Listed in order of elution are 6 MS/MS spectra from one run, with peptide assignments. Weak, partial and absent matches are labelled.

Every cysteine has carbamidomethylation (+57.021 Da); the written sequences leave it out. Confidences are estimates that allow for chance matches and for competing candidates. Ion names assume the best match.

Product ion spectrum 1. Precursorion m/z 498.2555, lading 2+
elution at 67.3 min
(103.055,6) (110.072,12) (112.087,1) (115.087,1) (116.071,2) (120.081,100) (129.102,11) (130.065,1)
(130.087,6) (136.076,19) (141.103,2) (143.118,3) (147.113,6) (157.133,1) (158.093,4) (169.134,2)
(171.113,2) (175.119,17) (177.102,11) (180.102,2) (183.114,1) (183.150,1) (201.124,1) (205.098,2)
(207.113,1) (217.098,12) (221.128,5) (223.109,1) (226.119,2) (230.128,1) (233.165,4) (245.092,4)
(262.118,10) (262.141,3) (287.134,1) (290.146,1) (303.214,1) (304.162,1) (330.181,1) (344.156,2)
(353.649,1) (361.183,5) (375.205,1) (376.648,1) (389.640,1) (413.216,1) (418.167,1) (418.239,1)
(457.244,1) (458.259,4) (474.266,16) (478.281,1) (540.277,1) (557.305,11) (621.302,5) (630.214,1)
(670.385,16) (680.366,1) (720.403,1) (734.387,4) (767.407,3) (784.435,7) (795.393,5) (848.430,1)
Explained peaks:
* 175.119 = y1
* 304.162 = y2
* 361.183 = y3
* 474.266 = y4
* 621.302 = y5
* 734.387 = y6
* 848.430 = y7
* 262.118 = b2
* 375.205 = b3
* 158.093 = y1-17
* 287.134 = y2-17
* 344.156 = y3-17
* 457.244 = y4-17
* 557.305 = y5-64
* 670.385 = y6-64
* 784.435 = y7-64
* 245.092 = b2-17
* 143.118 = internal LG-28
* 171.113 = internal LG
* 112.087 = imm(R-17)
* 120.081 = imm(F)
Best match: FNLM(ox)LGER - almost certain
Precursor error: +5.9 ppm | Bonds covered: 7 of 7 | Order taken from the database: none

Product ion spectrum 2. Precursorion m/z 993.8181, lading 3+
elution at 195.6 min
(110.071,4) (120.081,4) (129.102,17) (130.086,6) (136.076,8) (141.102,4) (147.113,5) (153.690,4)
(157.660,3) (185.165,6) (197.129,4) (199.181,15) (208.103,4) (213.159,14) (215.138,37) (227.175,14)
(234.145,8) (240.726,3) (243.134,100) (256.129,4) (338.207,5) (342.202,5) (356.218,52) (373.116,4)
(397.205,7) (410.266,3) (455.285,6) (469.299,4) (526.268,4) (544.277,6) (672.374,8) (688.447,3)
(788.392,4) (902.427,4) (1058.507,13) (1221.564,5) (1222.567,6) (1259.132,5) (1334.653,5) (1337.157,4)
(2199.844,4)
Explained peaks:
* 147.113 = y1
* 234.145 = y2
* 397.205 = y3
* 544.277 = y4
* 672.374 = y5
* 902.427 = y7
* 1058.507 = y9
* 1221.564 = y10
* 1334.653 = y11
* 243.134 = b2
* 356.218 = b3
* 469.299 = b4
* 129.102 = y1-18
* 130.086 = y1-17
* 526.268 = y4-18
* 338.207 = b3-18
* 215.138 = a2
* 185.165 = internal LV-28
* 199.181 = internal LL-28
* 213.159 = internal LV
* 227.175 = internal LL
* 256.129 = internal SPA
* 455.285 = internal ELLV
* 120.081 = imm(F)
* 136.076 = imm(Y)
* 1222.567 = y10 isotope
Best match: LELLVGSPASCM(ox)ELELYGVDDKFYSK - highly likely
Precursor error: +1.1 ppm | Bonds covered: 12 of 25 | Order taken from the database: L1-E2, V5-E15, G18-V19

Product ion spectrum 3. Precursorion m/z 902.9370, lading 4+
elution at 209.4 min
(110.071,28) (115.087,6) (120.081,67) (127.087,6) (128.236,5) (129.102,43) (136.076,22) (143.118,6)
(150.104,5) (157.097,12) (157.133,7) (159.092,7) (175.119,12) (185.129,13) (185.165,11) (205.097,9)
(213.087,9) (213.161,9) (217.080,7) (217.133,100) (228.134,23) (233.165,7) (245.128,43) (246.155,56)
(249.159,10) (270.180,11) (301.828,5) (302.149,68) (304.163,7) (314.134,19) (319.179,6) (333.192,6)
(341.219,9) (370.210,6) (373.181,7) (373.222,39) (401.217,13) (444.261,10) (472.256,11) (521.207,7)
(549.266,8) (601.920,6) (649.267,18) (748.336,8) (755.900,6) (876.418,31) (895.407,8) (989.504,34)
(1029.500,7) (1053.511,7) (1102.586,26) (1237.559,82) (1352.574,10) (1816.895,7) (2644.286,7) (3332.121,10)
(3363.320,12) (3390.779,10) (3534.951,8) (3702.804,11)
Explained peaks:
* 175.119 = y1
* 246.155 = y2
* 521.207 = y4
* 649.267 = y5
* 748.336 = y6
* 895.407 = y7
* 1237.559 = y11
* 1352.574 = y12
* 245.128 = b2
* 302.149 = b3
* 401.217 = b4
* 472.256 = b5
* 217.133 = a2
* 373.222 = a4
* 444.261 = a5
* 129.102 = internal GV-28
* 157.097 = internal GV
* 157.133 = internal AL-28
* 185.129 = internal AL
* 205.097 = internal FG
* 213.087 = internal DP
* 228.134 = internal VQ
* 304.163 = internal FGV
* 341.219 = internal GVAL
* 110.071 = imm(H)
* 120.081 = imm(F)
Best match: PFGVALLFGGVDEKGPQLFHM(ox)DPSGTFVQCDAR - highly likely
Precursor error: -1.1 ppm | Bonds covered: 12 of 32 | Order taken from the database: P1-F2, L6-M21, P23-T26, C30-D31

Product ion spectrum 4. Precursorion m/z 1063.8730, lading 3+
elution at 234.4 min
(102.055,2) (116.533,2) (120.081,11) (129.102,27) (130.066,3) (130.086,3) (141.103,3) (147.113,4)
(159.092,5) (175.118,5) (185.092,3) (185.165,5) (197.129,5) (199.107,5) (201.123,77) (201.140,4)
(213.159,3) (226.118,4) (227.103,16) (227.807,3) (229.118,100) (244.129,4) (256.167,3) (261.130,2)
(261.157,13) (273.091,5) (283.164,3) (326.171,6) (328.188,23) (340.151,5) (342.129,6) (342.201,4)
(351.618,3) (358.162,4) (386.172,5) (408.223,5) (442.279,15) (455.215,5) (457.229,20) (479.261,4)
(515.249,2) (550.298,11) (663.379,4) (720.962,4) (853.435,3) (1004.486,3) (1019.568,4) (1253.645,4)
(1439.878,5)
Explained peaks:
* 147.113 = y1
* 261.157 = y2
* 408.223 = y3
* 479.261 = y4
* 550.298 = y5
* 663.379 = y6
* 1019.568 = y9
* 229.118 = b2
* 328.188 = b3
* 457.229 = b4
* 129.102 = y1-18
* 130.086 = y1-17
* 244.129 = y2-17
* 201.123 = a2
* 185.092 = internal PS
* 185.165 = internal LV-28
* 199.107 = internal PE-28
* 213.159 = internal LV
* 227.103 = internal PE
* 256.167 = internal LAA
* 326.171 = internal LDP
* 340.151 = internal ELD-18
* 342.129 = internal DPE
* 342.201 = internal LVE
* 358.162 = internal ELD
* 455.215 = internal ELDP
* 102.055 = imm(E)
* 120.081 = imm(F)
* 159.092 = imm(W)
Best match: DLVELDPEVEGTKPSATEM(ox)IWAVLAAFNK - highly likely
Precursor error: +0.6 ppm | Bonds covered: 10 of 28 | Order taken from the database: D1-L2, L5-I20, W21-V23

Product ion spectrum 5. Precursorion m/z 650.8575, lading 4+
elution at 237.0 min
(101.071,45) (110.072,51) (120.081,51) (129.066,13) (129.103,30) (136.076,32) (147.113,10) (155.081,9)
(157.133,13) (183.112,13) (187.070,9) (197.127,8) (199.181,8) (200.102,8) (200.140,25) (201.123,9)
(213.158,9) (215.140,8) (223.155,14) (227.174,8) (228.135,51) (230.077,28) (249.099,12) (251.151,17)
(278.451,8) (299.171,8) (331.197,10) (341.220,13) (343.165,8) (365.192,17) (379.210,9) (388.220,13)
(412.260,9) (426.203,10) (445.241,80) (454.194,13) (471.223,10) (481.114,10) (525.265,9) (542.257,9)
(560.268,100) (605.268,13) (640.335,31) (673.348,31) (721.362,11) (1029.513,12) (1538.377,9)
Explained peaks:
* 147.113 = y1
* 331.197 = y3
* 388.220 = y4
* 445.241 = y5
* 560.268 = y6
* 673.348 = y7
* 1029.513 = y10
* 640.335 = y12^2
* 129.066 = b2
* 471.223 = b5
* 129.103 = y1-18
* 542.257 = y6-18
* 454.194 = b5-17
* 101.071 = a2
* 155.081 = internal GP
* 187.070 = internal AD
* 199.181 = internal LI-28
* 200.140 = internal NL-28
* 213.158 = internal LV
* 223.155 = internal HI-28
* 227.174 = internal LI
* 228.135 = internal NL
* 230.077 = internal DN
* 251.151 = internal HI
* 299.171 = internal AIN
* 341.220 = internal INL
* 365.192 = internal VQH
* 379.210 = internal QHI
* 110.072 = imm(H)
Best match: GADNLVAINLIVQHIQDILN(deam)GGPSK - highly likely
Precursor error: +1.5 ppm | Bonds covered: 10 of 24 | Order taken from the database: G1-A2, D3-L5, V6-Q13, H14-I15, Q16-I18, P23-S24

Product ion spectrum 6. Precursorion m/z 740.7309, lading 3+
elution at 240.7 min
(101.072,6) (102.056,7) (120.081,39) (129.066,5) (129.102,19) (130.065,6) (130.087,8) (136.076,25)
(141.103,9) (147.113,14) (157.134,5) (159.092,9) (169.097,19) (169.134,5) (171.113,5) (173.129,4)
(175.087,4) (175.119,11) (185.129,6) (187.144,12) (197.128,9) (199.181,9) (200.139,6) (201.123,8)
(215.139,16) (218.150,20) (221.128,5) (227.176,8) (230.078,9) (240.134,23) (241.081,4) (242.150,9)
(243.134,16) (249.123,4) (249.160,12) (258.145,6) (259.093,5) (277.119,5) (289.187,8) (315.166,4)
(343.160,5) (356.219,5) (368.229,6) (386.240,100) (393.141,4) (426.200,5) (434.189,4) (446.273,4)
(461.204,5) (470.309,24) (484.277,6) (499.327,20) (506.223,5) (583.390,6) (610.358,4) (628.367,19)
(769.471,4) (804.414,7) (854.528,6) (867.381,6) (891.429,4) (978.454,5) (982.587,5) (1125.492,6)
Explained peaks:
* 147.113 = y1
* 218.150 = y2
* 289.187 = y3
* 386.240 = y4
* 499.327 = y5
* 628.367 = y6
* 854.528 = y8
* 982.587 = y10
* 506.223 = b4
* 129.102 = y1-18
* 130.087 = y1-17
* 200.139 = y2-18
* 201.123 = y2-17
* 368.229 = y4-18
* 610.358 = y6-18
* 978.454 = b8-18
* 249.160 = a2
* 101.072 = internal GA-28
* 129.066 = internal GA
* 141.103 = internal PA-28
* 157.134 = internal AL-28
* 169.097 = internal PA
* 171.113 = internal LG
* 185.129 = internal AL
* 187.144 = internal IT-28
* 197.128 = internal IT-18
* 199.181 = internal LL-28
* 215.139 = internal IT
* 221.128 = internal TF-28
* 227.176 = internal LL
* 230.078 = internal NN(deam)
* 240.134 = internal PAA
* 241.081 = internal EE-18
* 242.150 = internal LGA
* 243.134 = internal EL
* 249.123 = internal TF
* 259.093 = internal EE
* 277.119 = internal FE
* 343.160 = internal NN(deam)I
* 356.219 = internal LLE
* 393.141 = internal YNN(deam)
* 102.056 = imm(E)
* 120.081 = imm(F)
* 136.076 = imm(Y)
Best match: LYNN(deam)ITFEELGALLEIPAAK - about even or LYN(deam)NITFEELGALLEIPAAK - about even
The doubt is over which residue is modified.

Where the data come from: Source species: Homo sapiens. Experimental condition: strain: HUVEC (primary human umbilical vein endothelial cells); material: endothelial cells; treatment: interleukin 1-beta; extract: cytoplasmic fraction; method: Q Exactive, data-dependent acquisition, label-free. Digestion was done with trypsin. Fragmentation by HCD.